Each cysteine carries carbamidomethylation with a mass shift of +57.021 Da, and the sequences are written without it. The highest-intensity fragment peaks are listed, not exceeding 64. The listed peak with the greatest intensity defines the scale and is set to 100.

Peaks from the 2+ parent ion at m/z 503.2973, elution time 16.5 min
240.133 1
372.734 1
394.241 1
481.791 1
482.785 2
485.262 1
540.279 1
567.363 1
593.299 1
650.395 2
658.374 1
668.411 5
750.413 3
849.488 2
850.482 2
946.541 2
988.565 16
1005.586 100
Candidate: RVPLTTYR (high, 90%)
Chemical formula: C45H76N14O12; Calculated monoisotopic mass: 1004.5767 Da; Matched intensity: 79%; Species: Brucella abortus; Stretches of unproven order: P3-L4, Y7-R8
Annotation: 1005.586: p; 668.411: b6; 750.413: y6; 650.395: b6-H2O; 849.488: y7; 540.279: y4; 567.363: b5

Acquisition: The sample comes from Brucella abortus. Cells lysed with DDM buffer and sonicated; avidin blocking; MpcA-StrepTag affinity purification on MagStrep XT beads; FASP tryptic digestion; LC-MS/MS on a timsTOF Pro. The protease here was trypsin. Instrument: timsTOF Pro.